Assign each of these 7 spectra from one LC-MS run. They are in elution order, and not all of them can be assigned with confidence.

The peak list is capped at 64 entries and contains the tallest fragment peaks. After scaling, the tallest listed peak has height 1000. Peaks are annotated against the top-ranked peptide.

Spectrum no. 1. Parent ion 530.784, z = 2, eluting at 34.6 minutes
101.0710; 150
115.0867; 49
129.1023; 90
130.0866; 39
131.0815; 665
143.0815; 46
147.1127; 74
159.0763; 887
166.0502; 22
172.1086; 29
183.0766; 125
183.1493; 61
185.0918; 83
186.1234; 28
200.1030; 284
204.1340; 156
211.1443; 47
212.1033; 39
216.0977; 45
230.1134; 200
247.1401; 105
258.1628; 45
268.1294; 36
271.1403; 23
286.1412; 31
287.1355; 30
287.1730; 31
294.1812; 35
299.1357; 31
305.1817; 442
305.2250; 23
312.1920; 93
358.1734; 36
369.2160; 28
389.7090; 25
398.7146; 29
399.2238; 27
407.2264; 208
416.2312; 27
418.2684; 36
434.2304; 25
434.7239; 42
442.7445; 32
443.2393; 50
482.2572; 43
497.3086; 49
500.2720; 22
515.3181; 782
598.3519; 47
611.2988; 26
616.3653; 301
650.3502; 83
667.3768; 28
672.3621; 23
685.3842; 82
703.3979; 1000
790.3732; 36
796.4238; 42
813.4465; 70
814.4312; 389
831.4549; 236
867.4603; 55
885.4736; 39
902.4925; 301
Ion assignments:
- 147.1127: y1
- 204.1340: y2
- 305.1817: y3
- 418.2684: y4
- 515.3181: y5
- 258.1628: y5 2+
- 616.3653: y6
- 703.3979: y7
- 831.4549: y8
- 416.2312: y8 2+
- 902.4925: y9
- 159.0763: b2
- 230.1134: b3
- 358.1734: b4
- 129.1023: y1-H2O
- 130.0866: y1-NH3
- 186.1234: y2-H2O
- 287.1730: y3-H2O
- 497.3086: y5-H2O
- 598.3519: y6-H2O
- 685.3842: y7-H2O
- 813.4465: y8-H2O
- 814.4312: y8-NH3
- 407.2264: y8-H2O 2+
- 885.4736: y9-NH3
- 442.7445: y9-H2O 2+
- 443.2393: y9-NH3 2+
- 212.1033: b3-H2O
- 131.0815: a2
- 115.0867: internal AA-CO
- 143.0815: internal AA
- 172.1086: internal AQ-CO
- 183.1493: internal PI-CO
- 200.1030: internal AQ
- 211.1443: internal PI
- 216.0977: internal QS
- 268.1294: internal STP-H2O
- 271.1403: internal AAQ
- 286.1412: internal STP
- 287.1355: internal AQS
- 294.1812: internal TPI-H2O
- 312.1920: internal TPI
- 369.2160: internal PITG
- 399.2238: internal STPI
- 101.0710: imm. Q
Possible identities:
* SAAQSTPITGK | 99%
Backbone bonds with an ion: 9 of 10
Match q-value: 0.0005

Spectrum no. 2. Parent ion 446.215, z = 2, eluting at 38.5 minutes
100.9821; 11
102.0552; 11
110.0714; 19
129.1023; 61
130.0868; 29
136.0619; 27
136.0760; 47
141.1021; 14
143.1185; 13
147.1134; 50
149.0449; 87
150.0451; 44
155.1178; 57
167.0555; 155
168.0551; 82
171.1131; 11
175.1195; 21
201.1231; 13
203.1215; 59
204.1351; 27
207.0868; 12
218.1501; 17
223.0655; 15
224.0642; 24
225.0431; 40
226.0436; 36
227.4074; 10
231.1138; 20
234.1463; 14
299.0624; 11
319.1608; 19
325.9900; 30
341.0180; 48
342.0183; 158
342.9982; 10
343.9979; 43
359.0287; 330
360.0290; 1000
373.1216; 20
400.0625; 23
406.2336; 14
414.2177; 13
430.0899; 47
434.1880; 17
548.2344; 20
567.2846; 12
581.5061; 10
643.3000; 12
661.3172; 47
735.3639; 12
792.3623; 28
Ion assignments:
- 147.1134: y1
- 204.1351: y2
- 319.1608: y3
- 434.1880: y4
- 548.2344: y5
- 661.3172: y6
- 792.3623: y7
- 231.1138: b2
- 129.1023: y1-H2O
- 130.0868: y1-NH3
- 643.3000: y6-H2O
- 203.1215: a2
Possible identities:
* VMLNDN[+0.9840]GK | 90%
Backbone bonds with an ion: 7 of 7
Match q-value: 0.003

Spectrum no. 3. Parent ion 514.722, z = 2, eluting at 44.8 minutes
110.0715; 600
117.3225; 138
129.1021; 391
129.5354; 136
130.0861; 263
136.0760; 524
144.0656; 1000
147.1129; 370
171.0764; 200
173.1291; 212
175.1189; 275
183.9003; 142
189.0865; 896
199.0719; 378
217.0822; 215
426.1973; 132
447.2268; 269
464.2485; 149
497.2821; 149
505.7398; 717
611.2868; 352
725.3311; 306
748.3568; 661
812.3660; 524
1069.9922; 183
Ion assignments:
- 147.1129: y1
- 464.2485: y3
- 611.2868: y4
- 725.3311: y5
- 812.3660: y6
- 217.0822: b2
- 129.1021: y1-H2O
- 130.0861: y1-NH3
- 447.2268: y3-NH3
- 199.0719: b2-H2O
- 189.0865: a2
Possible identities:
* DTSNM[+15.9949]W[+31.9898]VK | 90%
Backbone bonds with an ion: 5 of 7
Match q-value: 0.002

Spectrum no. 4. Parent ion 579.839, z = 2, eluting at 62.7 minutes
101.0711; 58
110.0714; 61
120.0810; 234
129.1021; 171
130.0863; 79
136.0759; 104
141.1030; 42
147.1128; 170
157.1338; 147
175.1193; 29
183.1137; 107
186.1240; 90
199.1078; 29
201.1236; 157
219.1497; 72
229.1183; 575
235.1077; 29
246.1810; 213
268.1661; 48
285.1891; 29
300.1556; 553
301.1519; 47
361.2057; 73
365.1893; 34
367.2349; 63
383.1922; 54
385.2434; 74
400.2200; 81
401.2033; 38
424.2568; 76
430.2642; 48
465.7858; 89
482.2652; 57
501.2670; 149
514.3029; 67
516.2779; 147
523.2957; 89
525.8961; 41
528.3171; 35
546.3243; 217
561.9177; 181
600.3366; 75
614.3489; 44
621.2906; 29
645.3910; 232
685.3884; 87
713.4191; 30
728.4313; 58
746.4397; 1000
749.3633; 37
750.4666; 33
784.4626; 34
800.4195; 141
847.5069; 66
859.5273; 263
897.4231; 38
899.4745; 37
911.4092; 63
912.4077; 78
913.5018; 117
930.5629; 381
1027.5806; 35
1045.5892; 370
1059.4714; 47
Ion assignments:
- 147.1128: y1
- 246.1810: y2
- 361.2057: y3
- 546.3243: y4
- 645.3910: y5
- 746.4397: y6
- 859.5273: y7
- 430.2642: y7 2+
- 930.5629: y8
- 465.7858: y8 2+
- 1045.5892: y9
- 523.2957: y9 2+
- 229.1183: b2
- 300.1556: b3
- 913.5018: b8
- 129.1021: y1-H2O
- 130.0863: y1-NH3
- 528.3171: y4-H2O
- 728.4313: y6-H2O
- 1027.5806: y9-H2O
- 201.1236: a2
- 301.1519: internal K[+57.0215]D
- 385.2434: internal AITV
- 400.2200: internal VK[+57.0215]D
- 401.2033: internal DAIT
- 501.2670: internal TVK[+57.0215]D
Possible identities:
* IDAITVK[+57.0215]DVK | 60%
* IDAITVKD[+57.0215]VK | 10%
* anything else | 30%

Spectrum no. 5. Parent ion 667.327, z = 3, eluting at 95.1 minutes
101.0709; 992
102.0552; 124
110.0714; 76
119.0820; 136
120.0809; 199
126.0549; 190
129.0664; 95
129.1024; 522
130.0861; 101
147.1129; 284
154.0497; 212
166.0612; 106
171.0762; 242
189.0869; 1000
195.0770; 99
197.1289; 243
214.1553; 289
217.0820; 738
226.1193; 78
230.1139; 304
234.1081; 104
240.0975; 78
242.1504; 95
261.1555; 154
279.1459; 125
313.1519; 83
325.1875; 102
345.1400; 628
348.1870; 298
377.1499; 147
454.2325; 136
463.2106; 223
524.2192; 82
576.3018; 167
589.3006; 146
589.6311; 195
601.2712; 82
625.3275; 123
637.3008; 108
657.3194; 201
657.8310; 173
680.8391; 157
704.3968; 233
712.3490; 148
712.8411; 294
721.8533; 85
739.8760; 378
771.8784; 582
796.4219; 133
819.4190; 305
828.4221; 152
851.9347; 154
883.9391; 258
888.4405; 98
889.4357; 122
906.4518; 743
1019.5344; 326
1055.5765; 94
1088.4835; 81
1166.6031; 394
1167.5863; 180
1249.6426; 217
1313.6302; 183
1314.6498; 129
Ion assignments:
- 147.1129: y1
- 261.1555: y2
- 348.1870: y3
- 463.2106: y4
- 576.3018: y5
- 704.3968: y6
- 819.4190: y7
- 906.4518: y8
- 1019.5344: y9
- 1166.6031: y10
- 1313.6302: y11
- 657.3194: y11 2+
- 771.8784: y13 2+
- 828.4221: y14 2+
- 217.0820: b2
- 345.1400: b3
- 712.8411: b12 2+
- 129.1024: y1-H2O
- 130.0861: y1-NH3
- 888.4405: y8-H2O
- 1249.6426: y11-CH4SO
- 625.3275: y11-CH4SO 2+
- 712.3490: y12-H2O 2+
- 739.8760: y13-CH4SO 2+
- 796.4219: y14-CH4SO 2+
- 883.9391: y15-NH3 2+
- 189.0869: a2
- 214.1553: internal QI-CO
- 230.1139: internal TQ
- 242.1504: internal QI
- 377.1499: internal TQM[+15.9949]
- 524.2192: internal TQM[+15.9949]F
- 101.0709: imm. Q
- 102.0552: imm. E
- 120.0809: imm. F
Possible identities:
* SEQITQM[+15.9949]FLSDKIDSNK | 99%
Backbone bonds with an ion: 14 of 16
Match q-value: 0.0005

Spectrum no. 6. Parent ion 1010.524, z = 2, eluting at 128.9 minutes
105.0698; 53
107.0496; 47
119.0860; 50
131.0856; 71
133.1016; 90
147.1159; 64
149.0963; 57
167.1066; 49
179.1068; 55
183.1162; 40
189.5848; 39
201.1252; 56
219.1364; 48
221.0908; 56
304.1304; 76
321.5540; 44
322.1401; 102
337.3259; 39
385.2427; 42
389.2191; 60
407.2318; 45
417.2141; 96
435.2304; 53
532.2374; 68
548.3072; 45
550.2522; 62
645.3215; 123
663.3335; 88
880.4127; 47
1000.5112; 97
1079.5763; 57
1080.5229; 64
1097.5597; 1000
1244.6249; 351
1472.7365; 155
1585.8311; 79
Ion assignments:
- 1000.5112: y10
- 1097.5597: y11
- 1244.6249: y12
- 1472.7365: y14
- 1585.8311: y15
- 221.0908: b2
- 322.1401: b3
- 548.3072: b5
- 663.3335: b6
- 201.1252: y2-NH3
- 1080.5229: y11-NH3
- 304.1304: b3-H2O
- 417.2141: b4-H2O
- 645.3215: b6-H2O
- 385.2427: internal GTII
Possible identities:
* YGTIIDIFPPTAANN[+0.9840]NVAK | 30%
* YGTIIDIFPPTAAN[+0.9840]NNVAK | 25%
* YGTIIDIFPPTAANNN[+0.9840]VAK | 25%
* anything else | 20%

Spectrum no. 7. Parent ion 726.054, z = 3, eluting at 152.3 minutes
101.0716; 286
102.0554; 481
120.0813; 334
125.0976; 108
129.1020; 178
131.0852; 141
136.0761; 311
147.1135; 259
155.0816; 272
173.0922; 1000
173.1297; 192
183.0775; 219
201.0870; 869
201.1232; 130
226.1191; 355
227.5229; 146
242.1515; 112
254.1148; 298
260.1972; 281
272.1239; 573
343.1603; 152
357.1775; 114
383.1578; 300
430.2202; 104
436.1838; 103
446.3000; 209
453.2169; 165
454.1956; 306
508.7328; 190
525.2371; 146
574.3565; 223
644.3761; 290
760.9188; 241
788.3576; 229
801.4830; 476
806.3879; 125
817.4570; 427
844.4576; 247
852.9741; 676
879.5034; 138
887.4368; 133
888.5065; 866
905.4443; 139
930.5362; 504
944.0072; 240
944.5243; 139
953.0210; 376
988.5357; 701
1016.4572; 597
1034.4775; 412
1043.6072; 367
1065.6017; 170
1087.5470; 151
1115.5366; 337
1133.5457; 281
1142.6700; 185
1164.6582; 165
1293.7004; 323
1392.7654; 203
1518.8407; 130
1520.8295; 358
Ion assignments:
- 147.1135: y1
- 260.1972: y2
- 446.3000: y4
- 574.3565: y5
- 801.4830: y7
- 930.5362: y8
- 1043.6072: y9
- 1142.6700: y10
- 1293.7004: y11
- 1392.7654: y12
- 1520.8295: y13
- 760.9188: y13 2+
- 817.4570: y14 2+
- 852.9741: y15 2+
- 888.5065: y16 2+
- 953.0210: y17 2+
- 988.5357: y18 2+
- 201.0870: b2
- 272.1239: b3
- 1034.4775: b10
- 1133.5457: b11
- 129.1020: y1-H2O
- 844.4576: y15-NH3 2+
- 944.0072: y17-H2O 2+
- 183.0775: b2-H2O
- 254.1148: b3-H2O
- 383.1578: b4-H2O
- 454.1956: b5-H2O
- 525.2371: b6-H2O
- 1016.4572: b10-H2O
- 1115.5366: b11-H2O
- 102.0554: a1
- 173.0922: a2
- 242.1515: internal IQ
- 343.1603: internal AAEA
- 357.1775: internal LEN
- 101.0716: imm. Q
Possible identities:
* EAAEAAIQVEVLENLQSVLK with a sodium ion in place of a proton (+21.982 Da); the site is not settled | 90%

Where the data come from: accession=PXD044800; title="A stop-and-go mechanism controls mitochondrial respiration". Origin (species): Saccharomyces cerevisiae. The study asks how assembly of respiratory complex IV and ATP synthase (complex V) is coordinated in yeast mitochondria, identifying the protein Mra1 as a brake on complex IV assembly. Mitochondria from wild-type and knockout yeast were analysed by complexome profiling (blue-native gel slices) and by differential label-free proteomics of triplicate mitochondrial preparations. Experimental condition: material: mitochondria. The protease used was trypsin. MS/MS acquired on Orbitrap Exploris 480.